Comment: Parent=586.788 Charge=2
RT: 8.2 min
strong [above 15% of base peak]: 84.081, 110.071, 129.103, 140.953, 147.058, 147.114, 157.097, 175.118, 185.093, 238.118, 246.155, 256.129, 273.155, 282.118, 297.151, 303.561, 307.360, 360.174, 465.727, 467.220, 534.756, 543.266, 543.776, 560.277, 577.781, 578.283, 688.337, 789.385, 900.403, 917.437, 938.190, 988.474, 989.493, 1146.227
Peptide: SPAQTQGQEAR
Certainty: confident
Chemical formula: C46H77N17O19 | Explained intensity: 65% | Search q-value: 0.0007 | Protein: 55 kDa erythrocyte membrane protein (MPP1, Q17QN6) | Cleavage: one end was not made by the enzyme | Residues whose order the peaks leave open: G7-E9
Peak assignments: 157.097 a2, 175.118 y1, 185.093 b2, 238.118 b3-H2O, 246.155 y2, 256.129 b3, 467.220 b5-H2O, 534.756 y10-NH3++, 543.266 y10++, 560.277 y5, 577.781 precursor-H2O++, 578.283 precursor-H2O++ isotope, 688.337 y6, 789.385 y7, 917.437 y8, 988.474 y9

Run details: The material is from Bos taurus. Experimental condition: strain: German Holstein; material: kidney cortex and medulla; medium: total mixed ration, 15% crude protein. Proteolytic enzyme: trypsin. Which instrument? Q Exactive HF.